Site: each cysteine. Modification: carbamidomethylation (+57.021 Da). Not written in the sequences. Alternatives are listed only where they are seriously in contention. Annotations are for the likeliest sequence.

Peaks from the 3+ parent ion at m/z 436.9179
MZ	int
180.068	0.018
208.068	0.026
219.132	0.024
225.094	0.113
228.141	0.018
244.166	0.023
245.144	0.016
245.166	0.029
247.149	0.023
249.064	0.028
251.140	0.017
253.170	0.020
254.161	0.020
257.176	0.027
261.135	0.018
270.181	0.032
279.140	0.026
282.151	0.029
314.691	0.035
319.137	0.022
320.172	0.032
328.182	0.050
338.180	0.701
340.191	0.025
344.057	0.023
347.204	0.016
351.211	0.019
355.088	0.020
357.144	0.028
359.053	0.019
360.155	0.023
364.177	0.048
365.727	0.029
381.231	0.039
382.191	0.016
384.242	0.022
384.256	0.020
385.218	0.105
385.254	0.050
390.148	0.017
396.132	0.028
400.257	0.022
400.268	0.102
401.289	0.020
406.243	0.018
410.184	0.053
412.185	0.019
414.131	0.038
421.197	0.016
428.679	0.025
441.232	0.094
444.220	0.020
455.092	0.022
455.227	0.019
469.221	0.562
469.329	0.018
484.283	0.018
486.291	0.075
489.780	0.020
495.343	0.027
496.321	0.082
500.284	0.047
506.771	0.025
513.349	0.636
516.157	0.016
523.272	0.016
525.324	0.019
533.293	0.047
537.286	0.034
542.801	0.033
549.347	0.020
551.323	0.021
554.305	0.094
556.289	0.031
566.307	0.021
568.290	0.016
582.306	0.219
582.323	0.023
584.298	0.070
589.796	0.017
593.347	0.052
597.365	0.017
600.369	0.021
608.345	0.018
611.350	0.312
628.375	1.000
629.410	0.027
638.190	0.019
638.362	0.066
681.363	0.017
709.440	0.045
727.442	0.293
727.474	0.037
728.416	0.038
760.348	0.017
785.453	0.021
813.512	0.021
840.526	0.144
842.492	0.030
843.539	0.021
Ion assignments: 244.166 = y2, 400.268 = y3, 513.349 = y4, 257.176 = y4^2+, 628.375 = y5, 314.691 = y5^2+, 727.442 = y6, 840.526 = y7, 486.291 = y8^2+, 611.350 = y10^2+, 225.094 = b2, 338.180 = b3, 469.221 = b4, 582.306 = b5, 681.363 = b6, 533.293 = b9^2+, 496.321 = y4-NH3, 709.440 = y6-H2O, 320.172 = b3-H2O, 554.305 = a5, 254.161 = internal RP, 382.191 = internal HLM, 385.218 = internal DLR, 484.283 = internal VDLR
Peptide candidates: {"SHLMLVDLRPK": "99%"}
Chemical formula: C58H101N17O15S
Theoretical neutral mass: 1307.7384 Da
Precursor error: -5.0 ppm
Explained intensity: 69%
Neutral mass: 1307.732 Da
Order not shown by the fragments: P10-K11

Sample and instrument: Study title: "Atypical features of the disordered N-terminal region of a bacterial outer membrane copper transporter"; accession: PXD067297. Origin (species): Caulobacter vibrioides NA1000. Sample details: strain: NA1000; medium: PYE. The peptides come from proteins digested with trypsin. MS instrument: timsTOF Pro.